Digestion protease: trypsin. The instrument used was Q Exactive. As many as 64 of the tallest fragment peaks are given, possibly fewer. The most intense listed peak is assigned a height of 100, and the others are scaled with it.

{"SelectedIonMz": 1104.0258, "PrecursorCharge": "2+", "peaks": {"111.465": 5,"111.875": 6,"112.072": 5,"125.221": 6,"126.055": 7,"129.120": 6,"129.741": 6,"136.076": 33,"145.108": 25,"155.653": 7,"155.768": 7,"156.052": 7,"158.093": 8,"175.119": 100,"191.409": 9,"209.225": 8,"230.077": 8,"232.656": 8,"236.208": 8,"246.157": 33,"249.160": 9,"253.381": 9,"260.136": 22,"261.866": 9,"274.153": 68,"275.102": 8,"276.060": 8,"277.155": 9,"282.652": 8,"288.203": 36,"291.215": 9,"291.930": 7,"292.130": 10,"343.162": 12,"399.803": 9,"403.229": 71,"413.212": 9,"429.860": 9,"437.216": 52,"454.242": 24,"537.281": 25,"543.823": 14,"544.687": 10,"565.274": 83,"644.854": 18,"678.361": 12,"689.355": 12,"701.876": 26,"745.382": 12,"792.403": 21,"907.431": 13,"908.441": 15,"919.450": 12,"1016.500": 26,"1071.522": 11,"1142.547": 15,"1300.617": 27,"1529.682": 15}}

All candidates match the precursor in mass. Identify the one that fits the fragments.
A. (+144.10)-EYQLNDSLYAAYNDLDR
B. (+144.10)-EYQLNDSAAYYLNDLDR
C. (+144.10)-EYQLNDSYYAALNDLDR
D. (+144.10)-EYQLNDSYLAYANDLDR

The answer is B.

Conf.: confident, 99%
Identified fragments:
mz,ion
136.08,immonium Y
145.11,whole tag
158.09,y1-NH3
175.12,y1
230.08,internal ND
246.16,a1
249.16,internal YL-CO
274.15,b1
277.16,internal YL
292.13,internal YQ
343.16,internal LND
403.23,y3
437.22,b2
537.28,a3
565.27,b3
678.36,b4
745.38,y6
792.40,b5
907.43,b6
908.44,y7
1071.52,y8
1142.55,y9
1300.62,y11
1529.68,y13